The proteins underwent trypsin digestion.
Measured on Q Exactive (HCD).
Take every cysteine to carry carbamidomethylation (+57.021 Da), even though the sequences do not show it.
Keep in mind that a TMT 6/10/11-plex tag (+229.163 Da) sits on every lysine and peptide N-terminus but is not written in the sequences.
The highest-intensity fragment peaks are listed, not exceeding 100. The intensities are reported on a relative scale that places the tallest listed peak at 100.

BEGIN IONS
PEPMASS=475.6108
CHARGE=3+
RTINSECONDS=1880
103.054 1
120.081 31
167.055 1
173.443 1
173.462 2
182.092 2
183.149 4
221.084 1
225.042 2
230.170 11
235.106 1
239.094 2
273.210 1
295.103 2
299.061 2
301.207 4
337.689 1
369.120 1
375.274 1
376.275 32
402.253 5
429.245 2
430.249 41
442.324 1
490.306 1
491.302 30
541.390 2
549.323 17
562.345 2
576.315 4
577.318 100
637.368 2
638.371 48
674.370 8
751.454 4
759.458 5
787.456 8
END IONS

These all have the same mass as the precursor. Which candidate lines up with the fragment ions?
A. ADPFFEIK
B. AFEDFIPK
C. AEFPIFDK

Chosen: C (AEFPIFDK).

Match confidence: 0.99
What each peak is:
y1: 376.275
y2: 491.302
y3: 638.371
y4: 751.454
b1: 301.207
b2: 430.249
b3: 577.318
b4: 674.370
b5: 787.456
a1: 273.210
a2: 402.253
a3: 549.323
a5: 759.458
immonium F: 120.081
intact tag: 230.170